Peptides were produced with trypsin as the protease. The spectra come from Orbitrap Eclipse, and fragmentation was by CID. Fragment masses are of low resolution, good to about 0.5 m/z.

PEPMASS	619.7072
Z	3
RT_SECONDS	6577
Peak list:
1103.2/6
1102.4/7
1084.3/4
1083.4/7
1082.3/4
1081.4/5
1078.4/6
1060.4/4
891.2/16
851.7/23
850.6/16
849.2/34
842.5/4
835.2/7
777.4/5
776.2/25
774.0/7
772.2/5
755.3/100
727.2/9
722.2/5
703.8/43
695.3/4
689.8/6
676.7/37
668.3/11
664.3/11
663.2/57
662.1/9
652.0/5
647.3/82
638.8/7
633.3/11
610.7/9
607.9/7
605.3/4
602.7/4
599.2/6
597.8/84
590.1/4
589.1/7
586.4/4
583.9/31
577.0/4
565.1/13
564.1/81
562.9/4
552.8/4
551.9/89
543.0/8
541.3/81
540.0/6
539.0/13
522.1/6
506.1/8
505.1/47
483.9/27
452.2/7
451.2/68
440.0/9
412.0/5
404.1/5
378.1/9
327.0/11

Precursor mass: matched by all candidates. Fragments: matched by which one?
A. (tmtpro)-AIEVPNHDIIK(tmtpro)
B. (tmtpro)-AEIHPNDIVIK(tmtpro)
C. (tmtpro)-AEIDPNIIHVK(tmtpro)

B
Per candidate, the matched b and y ions number 5 for A, 17 for B and 5 for C.

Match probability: 99%
Fragment annotation: 451.2 is y1 | 564.1 is y2 | 663.2 is y3 | 776.2 is y4 | 891.2 is y5 | 1102.4 is y7 | 551.9 is y7^2+ | 676.7 is y9^2+ | 505.1 is b2 | 755.3 is b4 | 378.1 is b4^2+ | 483.9 is b6^2+ | 1081.4 is b7 | 541.3 is b7^2+ | 597.8 is b8^2+ | 647.3 is b9^2+ | 703.8 is b10^2+ | 727.2 is a4 | 543.0 is y7-H2O^2+ or y7-NH3^2+ | 668.3 is y9-NH3^2+ or y9-H2O^2+ | 452.2 is y1 isotope | 506.1 is b2 isotope | 565.1 is y2 isotope | 664.3 is y3 isotope | 777.4 is y4 isotope | 1082.3 is b7 isotope | 1103.2 is y7 isotope